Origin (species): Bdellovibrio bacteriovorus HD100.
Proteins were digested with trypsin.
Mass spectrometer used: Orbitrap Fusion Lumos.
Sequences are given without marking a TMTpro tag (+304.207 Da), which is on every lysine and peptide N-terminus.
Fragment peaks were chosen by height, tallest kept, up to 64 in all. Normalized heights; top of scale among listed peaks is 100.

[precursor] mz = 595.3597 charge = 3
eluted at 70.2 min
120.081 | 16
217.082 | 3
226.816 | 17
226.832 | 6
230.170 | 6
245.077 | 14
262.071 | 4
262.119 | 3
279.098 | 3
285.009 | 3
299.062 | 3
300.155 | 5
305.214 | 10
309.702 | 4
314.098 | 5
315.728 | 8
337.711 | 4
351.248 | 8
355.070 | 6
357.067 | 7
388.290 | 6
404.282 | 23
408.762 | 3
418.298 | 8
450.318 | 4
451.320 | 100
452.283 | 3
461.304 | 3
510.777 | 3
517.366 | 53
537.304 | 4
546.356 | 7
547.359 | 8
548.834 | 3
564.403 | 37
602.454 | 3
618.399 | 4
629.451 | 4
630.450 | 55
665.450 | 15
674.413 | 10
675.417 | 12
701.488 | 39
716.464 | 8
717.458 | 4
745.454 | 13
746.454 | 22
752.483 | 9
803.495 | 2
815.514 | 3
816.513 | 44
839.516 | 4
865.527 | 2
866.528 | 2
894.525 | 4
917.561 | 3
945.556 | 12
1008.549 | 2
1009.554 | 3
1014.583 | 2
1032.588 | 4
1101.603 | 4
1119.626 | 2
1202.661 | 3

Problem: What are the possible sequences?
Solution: VLLADESSTIK
P(correct): 99%
Lower-ranked matches: -

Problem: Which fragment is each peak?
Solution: y1 (451.320), b3 (630.450), b2 (517.366), b5 (816.513), b4 (701.488), y2 (564.403), b1 (404.282), y3 (665.450), int. DE (245.077), b6 (945.556), tag ion (305.214), y4 (752.483), int. LAD (300.155), y5 (839.516), b7 (1032.588), b8-H2O (1101.603), int. ES (217.082), b9-H2O (1202.661), a6 (917.561), a3 (602.454), b8 (1119.626), b7-H2O (1014.583)

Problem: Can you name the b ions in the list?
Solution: b1, b2, b3, b4, b5, b6, b7 and b8.

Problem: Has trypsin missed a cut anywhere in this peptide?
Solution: The peptide contains none.

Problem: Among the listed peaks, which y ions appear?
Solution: y1, y2, y3, y4 and y5.